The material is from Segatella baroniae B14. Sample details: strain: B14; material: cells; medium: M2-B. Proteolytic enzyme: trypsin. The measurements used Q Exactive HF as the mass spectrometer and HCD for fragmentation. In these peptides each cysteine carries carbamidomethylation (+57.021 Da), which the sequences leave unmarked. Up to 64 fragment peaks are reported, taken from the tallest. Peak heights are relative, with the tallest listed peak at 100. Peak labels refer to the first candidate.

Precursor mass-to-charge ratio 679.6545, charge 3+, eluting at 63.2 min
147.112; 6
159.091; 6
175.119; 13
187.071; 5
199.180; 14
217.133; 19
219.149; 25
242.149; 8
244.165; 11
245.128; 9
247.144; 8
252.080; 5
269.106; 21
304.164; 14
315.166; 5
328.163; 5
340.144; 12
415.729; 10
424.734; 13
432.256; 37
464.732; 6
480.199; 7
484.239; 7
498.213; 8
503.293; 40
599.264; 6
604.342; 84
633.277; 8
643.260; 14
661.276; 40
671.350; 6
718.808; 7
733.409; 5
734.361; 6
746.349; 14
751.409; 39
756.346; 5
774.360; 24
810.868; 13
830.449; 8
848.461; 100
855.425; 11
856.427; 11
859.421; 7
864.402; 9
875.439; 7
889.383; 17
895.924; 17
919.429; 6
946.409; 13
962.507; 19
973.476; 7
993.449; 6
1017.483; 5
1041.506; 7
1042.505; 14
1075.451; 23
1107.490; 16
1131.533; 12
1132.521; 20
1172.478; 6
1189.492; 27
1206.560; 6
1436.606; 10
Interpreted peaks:
mz,ion
175.12,y1
432.26,y4
503.29,y5
604.34,y6
751.41,y7
848.46,y8
424.73,y8²⁺
962.51,y9
269.11,b2
340.14,b3
498.21,b5
661.28,b6
774.36,b7
889.38,b8
946.41,b9
1075.45,b10
1189.49,b11
830.45,y8-H2O
415.73,y8-H2O²⁺
1131.53,y11-NH3
480.20,b5-H2O
643.26,b6-H2O
756.35,b7-H2O
1172.48,b11-NH3
633.28,a6
187.07,internal-GE
217.13,internal-PF-CO
245.13,internal-PF
Candidates:
1. MHAGTYIDGENPFTAGSLR (prob. 99%)
Modified residues: none
Calculated mass: 2035.9422 Da
Matched intensity: 65%
Backbone bonds with an ion: 14 of 18
Species: Segatella baroniae
Precursor neutral mass: 2035.942 Da
Order not fixed by the main ion series: M1-H2, G4-T5, G16-L18